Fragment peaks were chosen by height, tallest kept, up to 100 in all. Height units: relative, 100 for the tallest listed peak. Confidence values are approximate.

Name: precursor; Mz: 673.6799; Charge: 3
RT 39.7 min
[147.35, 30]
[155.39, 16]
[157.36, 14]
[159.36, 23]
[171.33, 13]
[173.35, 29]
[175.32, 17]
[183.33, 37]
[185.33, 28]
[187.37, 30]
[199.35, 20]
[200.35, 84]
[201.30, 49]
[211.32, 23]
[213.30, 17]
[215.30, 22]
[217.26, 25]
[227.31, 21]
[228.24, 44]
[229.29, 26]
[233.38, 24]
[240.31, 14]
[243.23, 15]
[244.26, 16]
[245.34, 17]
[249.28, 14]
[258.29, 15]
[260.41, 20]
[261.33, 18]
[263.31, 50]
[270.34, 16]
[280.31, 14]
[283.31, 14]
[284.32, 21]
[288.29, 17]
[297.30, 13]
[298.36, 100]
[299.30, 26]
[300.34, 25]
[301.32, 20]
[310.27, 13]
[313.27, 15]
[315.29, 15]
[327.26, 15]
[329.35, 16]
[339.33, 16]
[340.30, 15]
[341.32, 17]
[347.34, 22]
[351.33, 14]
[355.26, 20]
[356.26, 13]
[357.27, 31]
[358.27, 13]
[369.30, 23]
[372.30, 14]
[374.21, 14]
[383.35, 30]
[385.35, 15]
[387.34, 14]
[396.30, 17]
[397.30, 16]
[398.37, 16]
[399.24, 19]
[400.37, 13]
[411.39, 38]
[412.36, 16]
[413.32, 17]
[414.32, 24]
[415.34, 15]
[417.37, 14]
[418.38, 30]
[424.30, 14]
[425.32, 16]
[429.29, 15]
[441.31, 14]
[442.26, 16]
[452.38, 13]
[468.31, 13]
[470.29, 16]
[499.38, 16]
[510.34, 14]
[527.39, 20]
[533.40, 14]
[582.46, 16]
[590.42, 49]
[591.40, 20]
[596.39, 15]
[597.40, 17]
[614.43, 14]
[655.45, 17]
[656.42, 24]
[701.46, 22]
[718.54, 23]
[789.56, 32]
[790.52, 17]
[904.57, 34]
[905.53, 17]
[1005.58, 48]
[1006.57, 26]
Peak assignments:
ion	m/z
y1+	147.35
y2+	260.41
y3+	347.34
y4+	418.38
y5+	533.40
y6+	590.42
y7+	718.54
y8+	789.56
y9+	904.57
y10+	1005.58
b2+	228.24
b3+	357.27
b4+	414.32
b5+	527.39
b6+	614.43
y2-NH3+	243.23
y7-NH3+	701.46
b4-H2O+	396.30
b5-NH3+	510.34
b6-H2O+	596.39
b6-NH3+	597.40
a2+	200.35
y3-H2O+ or a3+	329.35
y6+ isotope	591.40
y8+ isotope	790.52
y9+ isotope	905.53
y10+ isotope	1006.57
Interpretation: NLEGLSVTSITDAQGDASLK
Match confidence: almost certain
Precursor mass error: +0.5 ppm
Cleavages seen: 15 of 19
Protein match: Apolipophorins (LOC408961, A0A7M7SQ18)
Protein positions: 52-71
Peptide ends: one end was not made by the enzyme
Residues whose order the peaks leave open: N1-L2, V7-I10

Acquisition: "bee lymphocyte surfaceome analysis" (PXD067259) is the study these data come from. The sample originates from Apis mellifera. Sample details: material: hemocytes; extract: cell-surface tryptic shaving peptides. Enzyme used for proteolysis: trypsin. Fragmentation: HCD; instrument: Orbitrap Exploris 240. Low-resolution MS/MS; allow 0.5 m/z on fragment masses.